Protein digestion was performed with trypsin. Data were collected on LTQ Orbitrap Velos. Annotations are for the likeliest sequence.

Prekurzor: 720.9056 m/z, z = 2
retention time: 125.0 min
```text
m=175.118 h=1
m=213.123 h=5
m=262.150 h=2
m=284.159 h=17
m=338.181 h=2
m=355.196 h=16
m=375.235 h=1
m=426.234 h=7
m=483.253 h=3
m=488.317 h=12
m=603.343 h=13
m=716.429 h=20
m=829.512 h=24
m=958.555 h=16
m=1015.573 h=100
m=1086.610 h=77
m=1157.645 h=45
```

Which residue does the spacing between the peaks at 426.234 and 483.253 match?
Peak-to-peak difference 57.019; matches glycine (G), residue mass 57.021.

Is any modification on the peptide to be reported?
Yes, report acetylation on the N-terminus.

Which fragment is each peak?
175.118 y1, 262.150 y2, 375.235 y3, 488.317 y4, 603.343 y5, 716.429 y6, 829.512 y7, 958.555 y8, 1015.573 y9, 1086.610 y10, 1157.645 y11, 213.123 b2, 284.159 b3, 355.196 b4, 426.234 b5, 483.253 b6

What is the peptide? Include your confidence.
- [+42.0106]-AVAAAGELLDLLSR | almost certain